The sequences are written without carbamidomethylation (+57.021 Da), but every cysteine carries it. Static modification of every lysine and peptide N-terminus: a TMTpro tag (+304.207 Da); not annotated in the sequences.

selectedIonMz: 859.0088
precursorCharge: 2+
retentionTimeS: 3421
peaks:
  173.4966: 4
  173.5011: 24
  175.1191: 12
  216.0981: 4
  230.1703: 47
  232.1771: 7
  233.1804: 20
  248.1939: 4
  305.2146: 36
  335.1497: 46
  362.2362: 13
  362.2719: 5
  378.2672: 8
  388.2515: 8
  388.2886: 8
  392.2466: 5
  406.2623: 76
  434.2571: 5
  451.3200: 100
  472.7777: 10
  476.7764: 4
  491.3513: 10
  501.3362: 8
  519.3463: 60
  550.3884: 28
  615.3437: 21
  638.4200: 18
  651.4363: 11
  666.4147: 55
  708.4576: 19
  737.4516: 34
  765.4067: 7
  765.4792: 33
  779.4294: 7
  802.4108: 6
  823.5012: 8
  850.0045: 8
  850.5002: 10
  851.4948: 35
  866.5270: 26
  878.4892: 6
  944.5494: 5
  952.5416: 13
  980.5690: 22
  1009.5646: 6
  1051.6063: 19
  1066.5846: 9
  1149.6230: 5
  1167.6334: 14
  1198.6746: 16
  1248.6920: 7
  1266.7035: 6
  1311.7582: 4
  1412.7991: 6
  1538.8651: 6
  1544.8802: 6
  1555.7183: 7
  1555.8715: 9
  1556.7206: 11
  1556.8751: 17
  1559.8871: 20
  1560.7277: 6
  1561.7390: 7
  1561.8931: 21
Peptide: TLFANTGGTVK (prob. 99%)
Chemical formula: C65[13C]14H131N15[15N]4O22
Monoisotopic mass: 1716.0067 Da
Backbone bonds with an ion: 10 of 10
Protein match: Polypyrimidine tract-binding protein 2 (Ptbp2, Q66H20)
Location: 473-483
Organism: Rattus norvegicus
Neutral mass: 1716.003 Da
Assignments: internal-NT 216.0981, whole tag 305.2146, a1+ 378.2672, b1+ 406.2623, y1+ 451.3200, a2+ 491.3513, b2-H2O+ 501.3362, b2+ 519.3463, y2+ 550.3884, a3+ 638.4200, y3+ 651.4363, b3+ 666.4147, y4+ 708.4576, b4+ 737.4516, y5+ 765.4792, a5+ 823.5012, precursor-H2O++ 850.0045, precursor-NH3++ 850.5002, b5+ 851.4948, y6+ 866.5270, b6+ 952.5416, y7+ 980.5690, b7+ 1009.5646, y8+ 1051.6063, b8+ 1066.5846, b9-H2O+ 1149.6230, b9+ 1167.6334, y9+ 1198.6746, b10-H2O+ 1248.6920, b10+ 1266.7035, y10+ 1311.7582

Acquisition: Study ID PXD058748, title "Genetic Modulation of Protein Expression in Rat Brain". The sample under study is from Rattus norvegicus. Conditions of this sample: material: whole brain. The digesting enzyme was trypsin. Acquired on Orbitrap Fusion with HCD.